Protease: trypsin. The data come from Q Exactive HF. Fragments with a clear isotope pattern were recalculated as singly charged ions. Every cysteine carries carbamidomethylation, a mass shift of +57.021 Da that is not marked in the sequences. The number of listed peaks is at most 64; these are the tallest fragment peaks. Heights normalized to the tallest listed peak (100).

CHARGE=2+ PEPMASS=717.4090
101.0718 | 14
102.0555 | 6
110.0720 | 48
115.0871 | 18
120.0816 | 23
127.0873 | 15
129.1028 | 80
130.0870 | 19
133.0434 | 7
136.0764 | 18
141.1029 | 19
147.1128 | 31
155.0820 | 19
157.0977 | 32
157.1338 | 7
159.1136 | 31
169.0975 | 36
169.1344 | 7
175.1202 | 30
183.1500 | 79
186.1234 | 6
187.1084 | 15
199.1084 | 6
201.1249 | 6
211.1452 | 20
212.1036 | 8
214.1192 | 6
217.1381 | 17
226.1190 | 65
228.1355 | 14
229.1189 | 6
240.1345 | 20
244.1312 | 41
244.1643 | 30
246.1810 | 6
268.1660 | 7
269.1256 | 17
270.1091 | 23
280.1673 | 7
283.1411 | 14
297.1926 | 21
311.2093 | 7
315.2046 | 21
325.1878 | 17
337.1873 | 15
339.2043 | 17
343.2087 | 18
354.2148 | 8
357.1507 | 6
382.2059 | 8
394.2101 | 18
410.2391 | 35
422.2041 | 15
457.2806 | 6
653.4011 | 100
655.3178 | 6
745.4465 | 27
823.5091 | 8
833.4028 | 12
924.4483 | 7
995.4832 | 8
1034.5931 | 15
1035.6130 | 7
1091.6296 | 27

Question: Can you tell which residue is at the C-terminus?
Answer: Lysine, symbol K.

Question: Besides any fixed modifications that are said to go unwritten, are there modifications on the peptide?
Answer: Nope.

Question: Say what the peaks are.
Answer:
  147.1128 y1
  244.1643 y2
  315.2046 y3
  457.2806 y5
  653.4011 y7
  823.5091 y9
  1034.5931 y11
  1091.6296 y12
  157.0977 b2
  244.1312 b3
  130.0870 y1-NH3
  297.1926 y3-H2O
  226.1190 b3-H2O
  325.1878 b4-H2O
  382.2059 b5-H2O
  129.1028 a2
  214.1192 AAA internal
  240.1345 AAP internal
  268.1660 GIP internal
  269.1256 GPN internal
  339.2043 PVAA internal
  410.2391 PVAAA internal

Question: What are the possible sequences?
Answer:
  GVSVGPNGIPVAAAPK - 0.99